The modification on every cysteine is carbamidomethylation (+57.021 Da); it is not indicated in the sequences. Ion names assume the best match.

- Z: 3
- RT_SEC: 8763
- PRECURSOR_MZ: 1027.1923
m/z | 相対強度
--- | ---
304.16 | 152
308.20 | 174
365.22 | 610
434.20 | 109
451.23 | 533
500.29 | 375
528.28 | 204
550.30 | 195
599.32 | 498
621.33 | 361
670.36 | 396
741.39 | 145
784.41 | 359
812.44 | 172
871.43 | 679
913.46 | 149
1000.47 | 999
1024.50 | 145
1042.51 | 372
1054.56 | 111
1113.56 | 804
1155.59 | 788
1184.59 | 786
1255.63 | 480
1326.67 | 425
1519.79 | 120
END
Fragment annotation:
| m/z | ion |
|---|---|
| 304.16 | y2 |
| 451.23 | y3 |
| 550.30 | y4 |
| 621.33 | y5 |
| 784.41 | y6 |
| 871.43 | y7 |
| 1000.47 | y8 |
| 1113.56 | y9 |
| 1184.59 | y10 |
| 1255.63 | y11 |
| 1326.67 | y12 |
| 913.46 | b10 |
| 1042.51 | b11 |
| 1155.59 | b12 |
| 1519.79 | b16 |
| 434.20 | y3-NH3 |
| 1024.50 | b11-H2O |
| 308.20 | int. LPP |
| 365.22 | int. PPLG |
| 528.28 | int. PPLGY |
| 599.32 | int. PPLGYA |
Candidate peptides:
#1 IGEGVDASAIELPPLGYAAAAIESYAVFER 0.99
PTMs: none; Formula: C140H215N33O45; Theoretical neutral mass: 3078.5550 Da; Precursor error: +0.0 ppm; Explained intensity: 88%; Bond coverage: 15 of 29; Precursor neutral mass: 3078.555 Da; Residues the ladder does not order: I1-I10, P13-G16, Y17-A18, E29-R30

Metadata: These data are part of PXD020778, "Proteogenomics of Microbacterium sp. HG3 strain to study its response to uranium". Species of origin: Microbacterium sp. Experimental condition: strain: HG3. Digestion protease: trypsin. The instrument was Q Exactive HF.